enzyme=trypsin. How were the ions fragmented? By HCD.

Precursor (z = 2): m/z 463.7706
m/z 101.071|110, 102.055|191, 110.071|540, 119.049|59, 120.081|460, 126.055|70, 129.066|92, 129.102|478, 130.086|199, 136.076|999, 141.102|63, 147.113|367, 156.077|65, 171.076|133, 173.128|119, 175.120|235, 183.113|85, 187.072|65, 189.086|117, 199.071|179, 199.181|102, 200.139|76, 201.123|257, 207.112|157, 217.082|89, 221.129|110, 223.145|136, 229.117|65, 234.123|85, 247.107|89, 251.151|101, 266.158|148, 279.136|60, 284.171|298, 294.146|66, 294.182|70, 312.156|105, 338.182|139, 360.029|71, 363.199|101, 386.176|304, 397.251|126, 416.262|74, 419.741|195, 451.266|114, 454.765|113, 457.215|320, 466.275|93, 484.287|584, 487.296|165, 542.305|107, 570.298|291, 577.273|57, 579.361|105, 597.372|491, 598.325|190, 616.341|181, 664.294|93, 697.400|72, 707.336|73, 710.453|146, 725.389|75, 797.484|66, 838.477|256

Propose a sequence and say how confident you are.
ESLLSLHK
Confidence in the match: 99%
Not ruled out: n/a

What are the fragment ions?
ion	m/z
y4+	484.29
imm H	110.07
y5+	597.37
y1-H2O+	129.10
y1+	147.11
y2+	284.17
y1-NH3+	130.09
a1+	102.06
b2-H2O+	199.07
y2-H2O+	266.16
y6+	710.45
internal-SLH	338.18
a2+	189.09
internal-LSLH	451.27
p-H2O++	454.77
y5-H2O+	579.36
b3-H2O+	312.16
y4-H2O+	466.28
b2+	217.08
y7+	797.48

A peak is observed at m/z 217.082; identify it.
m/z 217.082 is labelled b2+, which refers to the first 2 residues (ES), charge 1+.

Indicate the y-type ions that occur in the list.
y1, y2, y4, y5, y6 and y7.

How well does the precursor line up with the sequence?
Since the calculated m/z is 463.7689, the error works out to +3.6 ppm.

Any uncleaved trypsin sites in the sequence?
No missed cleavages.